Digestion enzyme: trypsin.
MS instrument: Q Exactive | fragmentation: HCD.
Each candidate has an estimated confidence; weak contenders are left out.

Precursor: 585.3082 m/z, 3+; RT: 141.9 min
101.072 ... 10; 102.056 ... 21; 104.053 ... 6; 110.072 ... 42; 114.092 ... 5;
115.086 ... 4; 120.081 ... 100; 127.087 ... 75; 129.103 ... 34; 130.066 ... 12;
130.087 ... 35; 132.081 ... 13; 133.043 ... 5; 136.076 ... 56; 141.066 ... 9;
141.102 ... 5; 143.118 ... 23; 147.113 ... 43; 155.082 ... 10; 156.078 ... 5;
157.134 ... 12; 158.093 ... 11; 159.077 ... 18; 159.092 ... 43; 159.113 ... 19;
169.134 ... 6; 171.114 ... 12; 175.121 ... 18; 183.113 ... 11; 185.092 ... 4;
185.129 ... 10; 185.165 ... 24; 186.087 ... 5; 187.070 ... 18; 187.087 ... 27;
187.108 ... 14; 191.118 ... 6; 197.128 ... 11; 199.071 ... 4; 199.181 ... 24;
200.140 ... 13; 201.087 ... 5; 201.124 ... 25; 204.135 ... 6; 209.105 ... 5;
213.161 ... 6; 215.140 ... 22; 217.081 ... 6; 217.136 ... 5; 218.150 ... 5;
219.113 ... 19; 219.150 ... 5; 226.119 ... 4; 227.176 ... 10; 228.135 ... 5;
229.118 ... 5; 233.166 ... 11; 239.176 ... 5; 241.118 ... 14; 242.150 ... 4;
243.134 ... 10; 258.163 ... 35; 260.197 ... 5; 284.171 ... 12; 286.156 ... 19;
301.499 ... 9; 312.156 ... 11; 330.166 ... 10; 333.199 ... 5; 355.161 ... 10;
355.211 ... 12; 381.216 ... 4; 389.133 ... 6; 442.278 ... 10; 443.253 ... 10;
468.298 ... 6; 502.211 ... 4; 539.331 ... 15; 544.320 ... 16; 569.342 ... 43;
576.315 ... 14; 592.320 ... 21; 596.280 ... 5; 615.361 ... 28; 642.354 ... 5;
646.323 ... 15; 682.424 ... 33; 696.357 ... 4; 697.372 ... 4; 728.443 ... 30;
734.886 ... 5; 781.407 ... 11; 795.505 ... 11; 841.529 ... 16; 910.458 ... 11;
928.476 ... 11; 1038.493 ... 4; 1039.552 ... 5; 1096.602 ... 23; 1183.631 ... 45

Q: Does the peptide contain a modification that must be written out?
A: No modification to report.

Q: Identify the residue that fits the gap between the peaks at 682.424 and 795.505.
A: gap=113.081; residue=leucine or isoleucine (L/I); residue mass=113.084

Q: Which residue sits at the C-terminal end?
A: Lysine, i.e. K.

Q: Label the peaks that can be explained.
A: 147.113 -> y1 +K, 284.171 -> y2 +H, 355.211 -> y3 +A, 468.298 -> y4 +L, 569.342 -> y5 +T, 682.424 -> y6 +I, 795.505 -> y7 +L, 1096.602 -> y10 +GDE, 1183.631 -> y11 +S, 592.320 -> y11++, 734.886 -> y14++ +DAV, 286.156 -> b2 +VW, 129.103 -> y1-H2O, 130.087 -> y1-NH3, 258.163 -> a2, 389.133 -> internal SGDE, 102.056 -> E immonium, 110.072 -> H immonium, 159.092 -> W immonium

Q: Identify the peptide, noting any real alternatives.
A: VWDAVSGDELITLAHK - 99%

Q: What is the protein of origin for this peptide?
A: Serine-threonine kinase receptor-associated protein (STRAP, Q5ZL33, Gallus gallus), residues 85 to 100.

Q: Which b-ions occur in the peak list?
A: b2.

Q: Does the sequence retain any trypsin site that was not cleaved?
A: No missed cleavages.